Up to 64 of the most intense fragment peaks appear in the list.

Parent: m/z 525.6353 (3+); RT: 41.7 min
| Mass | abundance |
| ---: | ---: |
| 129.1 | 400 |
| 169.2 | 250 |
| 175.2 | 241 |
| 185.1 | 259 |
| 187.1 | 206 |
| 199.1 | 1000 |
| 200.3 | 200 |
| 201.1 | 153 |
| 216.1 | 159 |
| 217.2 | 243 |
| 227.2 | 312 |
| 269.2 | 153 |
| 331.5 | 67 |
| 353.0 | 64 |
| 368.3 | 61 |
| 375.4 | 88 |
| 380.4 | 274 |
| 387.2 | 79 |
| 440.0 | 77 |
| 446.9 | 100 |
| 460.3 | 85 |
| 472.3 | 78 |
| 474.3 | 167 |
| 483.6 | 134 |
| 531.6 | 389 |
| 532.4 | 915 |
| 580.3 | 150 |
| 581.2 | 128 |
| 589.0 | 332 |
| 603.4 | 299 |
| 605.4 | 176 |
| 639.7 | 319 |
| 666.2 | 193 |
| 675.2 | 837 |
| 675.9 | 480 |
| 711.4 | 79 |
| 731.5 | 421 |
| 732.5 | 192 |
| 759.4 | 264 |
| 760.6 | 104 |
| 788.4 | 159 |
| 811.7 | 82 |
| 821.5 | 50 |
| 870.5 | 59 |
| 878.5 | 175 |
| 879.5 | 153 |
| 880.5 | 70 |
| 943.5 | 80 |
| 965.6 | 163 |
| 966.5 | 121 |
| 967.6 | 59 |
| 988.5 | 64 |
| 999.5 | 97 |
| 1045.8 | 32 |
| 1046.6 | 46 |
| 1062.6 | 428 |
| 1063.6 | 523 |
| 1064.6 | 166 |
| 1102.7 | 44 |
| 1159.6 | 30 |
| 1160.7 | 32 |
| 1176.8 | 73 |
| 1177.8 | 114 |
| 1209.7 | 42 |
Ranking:
- LLATNPSFKEVLSR - secure, 99%
Calculated mass: 1573.8828 Da | Mass error: +0.8 ppm | Matched intensity: 44% | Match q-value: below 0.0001 | Measured neutral mass: 1573.884 Da
Assignments: y(1)+ +R 175.2, y(3)+ +LS 375.4, y(4)+ +V 474.3, y(5)+ +E 603.4, y(7)+ +FK 878.5, y(7)++ 440.0, y(8)+ +S 965.6, y(8)++ 483.6, y(9)+ +P 1062.6, y(9)++ 531.6, y(10)+ +N 1176.8, y(10)++ 589.0, y(11)++ +T 639.7, y(12)++ +A 675.2, b(2)+ +LL 227.2, y(10)-NH3+ 1159.6, a(2)+ 199.1, y(10)-NH3++ or y(10)-H2O++ 580.3, y(6)+ or y(13)++ 731.5, y(8)+ 13C 966.5

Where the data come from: The sample is from Mus musculus. Sample details: strain: Swiss; material: brain synaptic membrane fraction; time: postnatal day 15; extract: immunoprecipitation, on-bead tryptic digest. The proteins had been digested by trypsin. For these measurements the instrument was Orbitrap Fusion Lumos and fragmentation was done by HCD. Low-resolution MS/MS; allow 0.5 m/z on fragment masses.